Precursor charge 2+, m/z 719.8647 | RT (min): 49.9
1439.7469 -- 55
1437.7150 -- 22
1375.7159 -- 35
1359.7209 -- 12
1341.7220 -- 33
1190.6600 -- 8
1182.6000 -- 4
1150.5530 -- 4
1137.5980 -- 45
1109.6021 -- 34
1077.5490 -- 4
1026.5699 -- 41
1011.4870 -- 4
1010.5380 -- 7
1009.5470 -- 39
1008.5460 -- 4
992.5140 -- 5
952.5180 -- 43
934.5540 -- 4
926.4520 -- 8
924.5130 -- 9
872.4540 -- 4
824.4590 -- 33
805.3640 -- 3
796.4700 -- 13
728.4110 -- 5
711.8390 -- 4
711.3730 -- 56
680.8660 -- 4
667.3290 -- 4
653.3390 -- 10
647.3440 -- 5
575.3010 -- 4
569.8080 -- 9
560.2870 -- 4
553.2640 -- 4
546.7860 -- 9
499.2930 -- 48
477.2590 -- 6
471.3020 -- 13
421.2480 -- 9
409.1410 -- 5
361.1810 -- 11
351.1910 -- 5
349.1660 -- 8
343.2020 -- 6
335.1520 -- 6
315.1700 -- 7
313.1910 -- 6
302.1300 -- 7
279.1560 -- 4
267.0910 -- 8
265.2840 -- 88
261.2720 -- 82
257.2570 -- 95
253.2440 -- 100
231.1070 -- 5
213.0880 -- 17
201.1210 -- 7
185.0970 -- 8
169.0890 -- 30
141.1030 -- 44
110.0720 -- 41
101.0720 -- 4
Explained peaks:
302.13 → y3
499.29 → b2
711.37 → b4
824.46 → b5
952.52 → b6
1009.55 → b7
1137.60 → b8
653.34 → b10(2+)
992.51 → b7-NH3
471.30 → a2
1109.60 → a8
101.07 → Imm-Q
110.07 → Imm-H
Best hit: (tmtpro)-GHPDLQGQPAD (prob. 0.99)
Modifications: a TMTpro tag on the N-terminus
Calculated monoisotopic mass: 1437.7173 Da
Precursor mass error: -1.7 ppm
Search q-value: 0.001
Neutral mass: 1437.715 Da
Specificity: one end was not made by the enzyme

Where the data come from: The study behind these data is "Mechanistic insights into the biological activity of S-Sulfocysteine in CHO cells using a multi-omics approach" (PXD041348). The sample was prepared from Cricetulus griseus. Experimental condition: run type: fraction series; strain: CHO-K1 GS; material: cells; extract: tryptic peptides, high pH reversed-phase fraction; fraction: fraction 1. Proteins were proteolysed with trypsin. Instrument: timsTOF Pro.